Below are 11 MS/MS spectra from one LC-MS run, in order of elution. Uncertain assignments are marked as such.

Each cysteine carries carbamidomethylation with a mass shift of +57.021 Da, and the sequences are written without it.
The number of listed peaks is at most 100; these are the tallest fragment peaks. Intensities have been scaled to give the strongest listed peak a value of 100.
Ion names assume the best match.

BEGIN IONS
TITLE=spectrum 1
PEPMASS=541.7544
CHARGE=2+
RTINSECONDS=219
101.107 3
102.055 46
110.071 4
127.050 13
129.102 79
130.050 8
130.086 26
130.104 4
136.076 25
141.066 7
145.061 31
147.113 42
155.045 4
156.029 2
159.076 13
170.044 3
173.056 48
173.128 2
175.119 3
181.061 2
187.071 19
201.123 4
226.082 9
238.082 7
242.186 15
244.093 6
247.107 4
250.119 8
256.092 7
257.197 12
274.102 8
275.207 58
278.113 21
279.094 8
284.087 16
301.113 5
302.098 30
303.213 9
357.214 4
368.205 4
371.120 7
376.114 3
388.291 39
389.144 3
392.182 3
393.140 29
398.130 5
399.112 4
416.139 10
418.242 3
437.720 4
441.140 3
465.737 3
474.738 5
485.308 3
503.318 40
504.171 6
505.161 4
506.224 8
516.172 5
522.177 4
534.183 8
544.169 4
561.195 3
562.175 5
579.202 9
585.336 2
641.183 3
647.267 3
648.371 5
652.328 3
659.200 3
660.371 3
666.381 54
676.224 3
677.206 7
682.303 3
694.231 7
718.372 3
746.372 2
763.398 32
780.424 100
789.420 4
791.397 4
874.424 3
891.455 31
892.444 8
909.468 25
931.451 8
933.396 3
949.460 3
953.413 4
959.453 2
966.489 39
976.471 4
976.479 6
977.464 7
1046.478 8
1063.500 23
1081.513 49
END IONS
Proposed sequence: unassigned

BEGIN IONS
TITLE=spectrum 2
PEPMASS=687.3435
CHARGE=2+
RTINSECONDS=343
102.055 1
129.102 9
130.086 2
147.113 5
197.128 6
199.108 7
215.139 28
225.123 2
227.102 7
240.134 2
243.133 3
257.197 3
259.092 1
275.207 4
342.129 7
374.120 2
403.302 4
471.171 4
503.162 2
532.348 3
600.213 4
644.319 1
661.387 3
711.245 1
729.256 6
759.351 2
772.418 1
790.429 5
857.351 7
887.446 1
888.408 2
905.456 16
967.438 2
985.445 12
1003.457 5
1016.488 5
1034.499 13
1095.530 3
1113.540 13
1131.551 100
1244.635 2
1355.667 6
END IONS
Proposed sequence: unidentified

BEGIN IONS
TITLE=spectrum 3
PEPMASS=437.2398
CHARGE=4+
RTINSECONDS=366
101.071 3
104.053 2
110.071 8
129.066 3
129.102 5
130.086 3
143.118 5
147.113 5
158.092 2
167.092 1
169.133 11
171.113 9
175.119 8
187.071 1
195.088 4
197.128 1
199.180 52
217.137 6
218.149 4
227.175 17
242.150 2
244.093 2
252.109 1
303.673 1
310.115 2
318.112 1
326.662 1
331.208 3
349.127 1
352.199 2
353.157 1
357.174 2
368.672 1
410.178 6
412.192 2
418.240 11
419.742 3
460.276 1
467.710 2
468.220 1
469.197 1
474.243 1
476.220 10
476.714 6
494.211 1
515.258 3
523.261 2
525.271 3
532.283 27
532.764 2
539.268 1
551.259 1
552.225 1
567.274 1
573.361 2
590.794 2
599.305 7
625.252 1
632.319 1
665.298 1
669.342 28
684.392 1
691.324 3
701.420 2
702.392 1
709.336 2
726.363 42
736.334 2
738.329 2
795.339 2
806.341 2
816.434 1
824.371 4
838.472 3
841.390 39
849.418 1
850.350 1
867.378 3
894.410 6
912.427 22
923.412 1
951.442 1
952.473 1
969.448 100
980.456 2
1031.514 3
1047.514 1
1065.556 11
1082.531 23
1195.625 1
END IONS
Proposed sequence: none found

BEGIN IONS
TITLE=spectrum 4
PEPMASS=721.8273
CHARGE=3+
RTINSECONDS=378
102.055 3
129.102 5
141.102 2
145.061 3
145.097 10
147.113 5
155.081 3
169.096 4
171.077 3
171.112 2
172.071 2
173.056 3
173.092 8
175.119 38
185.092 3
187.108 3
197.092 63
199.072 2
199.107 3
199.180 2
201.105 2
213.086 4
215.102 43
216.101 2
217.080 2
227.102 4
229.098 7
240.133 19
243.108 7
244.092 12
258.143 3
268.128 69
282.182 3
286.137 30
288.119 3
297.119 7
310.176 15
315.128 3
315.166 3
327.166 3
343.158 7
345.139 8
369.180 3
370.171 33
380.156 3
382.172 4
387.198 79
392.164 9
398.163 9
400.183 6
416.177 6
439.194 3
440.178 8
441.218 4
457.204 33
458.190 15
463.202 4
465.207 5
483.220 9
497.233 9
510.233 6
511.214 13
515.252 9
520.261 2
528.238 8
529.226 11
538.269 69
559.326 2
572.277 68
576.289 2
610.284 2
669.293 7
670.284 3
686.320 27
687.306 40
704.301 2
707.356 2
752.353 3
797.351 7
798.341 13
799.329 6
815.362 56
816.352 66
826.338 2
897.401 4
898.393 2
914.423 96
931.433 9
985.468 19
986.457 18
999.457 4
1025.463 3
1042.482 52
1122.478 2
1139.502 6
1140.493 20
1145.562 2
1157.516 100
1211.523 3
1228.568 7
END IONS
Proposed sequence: none found

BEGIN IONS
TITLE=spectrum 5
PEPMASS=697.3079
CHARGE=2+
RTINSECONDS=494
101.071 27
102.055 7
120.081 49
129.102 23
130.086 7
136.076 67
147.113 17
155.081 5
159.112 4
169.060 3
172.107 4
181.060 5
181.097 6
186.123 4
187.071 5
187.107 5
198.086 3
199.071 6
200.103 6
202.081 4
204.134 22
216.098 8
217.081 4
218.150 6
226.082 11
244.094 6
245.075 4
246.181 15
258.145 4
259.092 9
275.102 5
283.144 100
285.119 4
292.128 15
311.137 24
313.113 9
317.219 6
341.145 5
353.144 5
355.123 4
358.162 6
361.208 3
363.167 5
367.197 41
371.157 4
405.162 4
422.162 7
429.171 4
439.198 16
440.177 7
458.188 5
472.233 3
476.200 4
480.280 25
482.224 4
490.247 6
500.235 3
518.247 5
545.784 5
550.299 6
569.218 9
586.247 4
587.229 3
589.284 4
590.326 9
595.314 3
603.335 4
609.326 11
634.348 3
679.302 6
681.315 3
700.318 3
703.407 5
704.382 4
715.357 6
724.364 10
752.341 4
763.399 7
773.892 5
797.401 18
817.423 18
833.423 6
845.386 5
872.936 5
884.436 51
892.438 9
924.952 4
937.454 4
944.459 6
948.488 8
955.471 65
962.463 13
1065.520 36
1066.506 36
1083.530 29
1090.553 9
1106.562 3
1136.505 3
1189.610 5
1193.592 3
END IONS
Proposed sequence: not identified

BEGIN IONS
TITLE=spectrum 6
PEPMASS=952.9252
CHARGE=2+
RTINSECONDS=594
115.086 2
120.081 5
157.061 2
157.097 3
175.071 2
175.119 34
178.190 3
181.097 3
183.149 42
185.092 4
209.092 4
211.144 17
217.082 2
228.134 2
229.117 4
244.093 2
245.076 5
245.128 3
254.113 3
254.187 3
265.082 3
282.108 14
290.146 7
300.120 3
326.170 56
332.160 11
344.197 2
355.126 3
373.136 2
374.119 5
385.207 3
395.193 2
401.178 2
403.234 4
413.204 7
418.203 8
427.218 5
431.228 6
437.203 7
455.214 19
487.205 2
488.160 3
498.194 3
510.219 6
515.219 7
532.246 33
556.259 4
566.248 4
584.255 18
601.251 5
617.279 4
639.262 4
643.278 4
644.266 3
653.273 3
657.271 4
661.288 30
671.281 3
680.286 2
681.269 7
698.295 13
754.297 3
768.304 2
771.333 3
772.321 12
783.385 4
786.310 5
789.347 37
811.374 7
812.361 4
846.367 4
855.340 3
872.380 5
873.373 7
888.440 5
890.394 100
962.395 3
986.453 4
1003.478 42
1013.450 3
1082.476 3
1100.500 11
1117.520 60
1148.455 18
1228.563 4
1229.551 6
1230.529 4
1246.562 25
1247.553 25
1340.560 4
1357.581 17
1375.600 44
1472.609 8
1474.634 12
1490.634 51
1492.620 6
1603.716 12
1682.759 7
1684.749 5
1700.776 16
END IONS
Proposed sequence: unidentified

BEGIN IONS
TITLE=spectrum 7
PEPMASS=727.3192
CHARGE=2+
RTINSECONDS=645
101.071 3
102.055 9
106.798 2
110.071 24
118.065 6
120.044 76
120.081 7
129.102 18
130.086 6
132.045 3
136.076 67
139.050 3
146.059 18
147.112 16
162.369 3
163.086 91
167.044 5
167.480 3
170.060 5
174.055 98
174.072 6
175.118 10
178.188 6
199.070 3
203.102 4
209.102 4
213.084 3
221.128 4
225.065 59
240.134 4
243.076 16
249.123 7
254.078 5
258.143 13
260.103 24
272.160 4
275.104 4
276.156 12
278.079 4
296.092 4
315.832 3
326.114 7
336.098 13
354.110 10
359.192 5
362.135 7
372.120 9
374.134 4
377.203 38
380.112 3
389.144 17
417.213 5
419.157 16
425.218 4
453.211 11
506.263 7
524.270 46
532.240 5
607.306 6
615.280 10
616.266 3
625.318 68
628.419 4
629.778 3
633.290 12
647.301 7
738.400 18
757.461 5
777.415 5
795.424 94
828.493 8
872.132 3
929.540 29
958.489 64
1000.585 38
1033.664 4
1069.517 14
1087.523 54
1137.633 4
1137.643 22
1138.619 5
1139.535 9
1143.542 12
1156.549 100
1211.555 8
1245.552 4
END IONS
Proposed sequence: unassigned

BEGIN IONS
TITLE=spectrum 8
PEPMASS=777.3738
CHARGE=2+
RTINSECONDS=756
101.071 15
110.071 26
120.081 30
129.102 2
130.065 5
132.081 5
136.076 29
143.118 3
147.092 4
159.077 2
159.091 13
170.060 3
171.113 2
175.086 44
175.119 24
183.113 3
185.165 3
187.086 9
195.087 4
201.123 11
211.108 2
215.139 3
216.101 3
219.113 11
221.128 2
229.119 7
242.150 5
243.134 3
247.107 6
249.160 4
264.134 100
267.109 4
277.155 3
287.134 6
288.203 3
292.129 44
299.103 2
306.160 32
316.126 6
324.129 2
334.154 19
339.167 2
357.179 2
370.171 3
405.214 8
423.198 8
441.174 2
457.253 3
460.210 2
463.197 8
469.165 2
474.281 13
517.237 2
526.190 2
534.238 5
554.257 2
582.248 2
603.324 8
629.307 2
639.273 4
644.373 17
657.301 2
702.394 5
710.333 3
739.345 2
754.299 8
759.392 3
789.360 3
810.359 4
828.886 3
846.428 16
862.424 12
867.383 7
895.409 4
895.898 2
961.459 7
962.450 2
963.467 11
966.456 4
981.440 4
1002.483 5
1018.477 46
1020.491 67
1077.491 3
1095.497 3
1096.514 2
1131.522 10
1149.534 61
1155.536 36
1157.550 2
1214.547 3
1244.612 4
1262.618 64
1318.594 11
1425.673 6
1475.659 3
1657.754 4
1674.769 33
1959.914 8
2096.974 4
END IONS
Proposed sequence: no confident match

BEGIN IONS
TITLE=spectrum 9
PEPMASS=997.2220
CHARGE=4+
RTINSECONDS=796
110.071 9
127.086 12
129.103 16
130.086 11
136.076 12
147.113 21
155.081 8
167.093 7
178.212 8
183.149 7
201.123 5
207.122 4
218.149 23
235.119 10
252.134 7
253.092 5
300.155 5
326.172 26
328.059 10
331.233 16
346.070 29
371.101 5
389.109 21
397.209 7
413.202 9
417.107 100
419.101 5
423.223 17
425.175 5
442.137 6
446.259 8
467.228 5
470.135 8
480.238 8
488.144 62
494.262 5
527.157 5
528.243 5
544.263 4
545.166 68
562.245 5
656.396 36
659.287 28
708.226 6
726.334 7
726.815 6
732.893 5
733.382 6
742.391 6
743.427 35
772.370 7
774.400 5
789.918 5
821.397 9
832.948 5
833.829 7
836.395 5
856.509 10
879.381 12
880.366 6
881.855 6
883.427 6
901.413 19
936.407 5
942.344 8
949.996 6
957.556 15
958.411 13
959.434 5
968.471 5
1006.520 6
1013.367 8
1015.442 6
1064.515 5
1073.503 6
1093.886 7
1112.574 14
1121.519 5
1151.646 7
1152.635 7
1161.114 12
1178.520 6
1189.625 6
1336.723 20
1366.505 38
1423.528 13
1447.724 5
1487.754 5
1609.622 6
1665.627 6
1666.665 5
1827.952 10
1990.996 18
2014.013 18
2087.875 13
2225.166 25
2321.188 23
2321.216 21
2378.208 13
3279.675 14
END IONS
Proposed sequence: no peptide assigned

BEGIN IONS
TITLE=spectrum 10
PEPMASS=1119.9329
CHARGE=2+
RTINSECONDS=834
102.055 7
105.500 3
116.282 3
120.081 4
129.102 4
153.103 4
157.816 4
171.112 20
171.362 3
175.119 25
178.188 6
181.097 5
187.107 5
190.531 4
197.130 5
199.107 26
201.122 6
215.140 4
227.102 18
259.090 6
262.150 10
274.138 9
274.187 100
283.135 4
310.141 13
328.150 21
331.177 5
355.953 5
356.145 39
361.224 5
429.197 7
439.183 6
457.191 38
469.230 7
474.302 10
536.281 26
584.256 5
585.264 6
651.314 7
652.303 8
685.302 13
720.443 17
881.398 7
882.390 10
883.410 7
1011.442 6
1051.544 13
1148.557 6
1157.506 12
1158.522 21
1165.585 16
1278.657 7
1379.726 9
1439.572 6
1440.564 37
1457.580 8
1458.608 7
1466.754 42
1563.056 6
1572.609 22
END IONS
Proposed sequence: unidentified

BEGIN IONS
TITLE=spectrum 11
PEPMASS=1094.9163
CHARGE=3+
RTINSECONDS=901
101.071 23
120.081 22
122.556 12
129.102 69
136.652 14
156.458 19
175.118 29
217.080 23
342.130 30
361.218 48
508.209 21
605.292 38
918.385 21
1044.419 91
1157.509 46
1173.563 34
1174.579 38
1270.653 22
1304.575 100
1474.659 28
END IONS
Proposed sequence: unidentified

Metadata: Sample details: material: cells. Protein cleavage by trypsin. Acquisition was done on Orbitrap Fusion Lumos.